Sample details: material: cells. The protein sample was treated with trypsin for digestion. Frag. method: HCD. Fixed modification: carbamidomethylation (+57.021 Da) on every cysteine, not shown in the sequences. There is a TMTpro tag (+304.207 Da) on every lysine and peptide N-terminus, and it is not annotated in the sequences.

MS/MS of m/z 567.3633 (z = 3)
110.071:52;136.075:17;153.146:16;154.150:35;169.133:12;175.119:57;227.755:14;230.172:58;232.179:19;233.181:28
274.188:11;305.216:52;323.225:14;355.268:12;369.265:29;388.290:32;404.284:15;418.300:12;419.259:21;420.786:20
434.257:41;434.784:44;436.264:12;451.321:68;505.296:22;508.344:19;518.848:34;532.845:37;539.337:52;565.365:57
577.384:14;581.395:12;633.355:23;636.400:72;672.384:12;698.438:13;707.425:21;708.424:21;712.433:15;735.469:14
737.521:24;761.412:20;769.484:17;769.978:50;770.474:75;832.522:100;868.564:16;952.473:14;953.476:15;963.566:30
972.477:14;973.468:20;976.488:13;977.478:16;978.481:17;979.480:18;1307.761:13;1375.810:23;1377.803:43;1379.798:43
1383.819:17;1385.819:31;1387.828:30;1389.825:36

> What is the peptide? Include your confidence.
KMPVAGGK
Confidence in the match: 0.99

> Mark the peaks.
tag ion	305.22
b1(2+)	369.27
b2(2+)	434.78
y1	451.32
y2	508.34
b4(2+)	532.85
y3	565.37
y4	636.40
y5	735.47
b1	737.52
y6	832.52
b2	868.56
y7	963.57

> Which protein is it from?
Poly [ADP-ribose] polymerase 2 (PARP2, Q9UGN5), residues 49 to 56.

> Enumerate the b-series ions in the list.
b1, b2 and b4.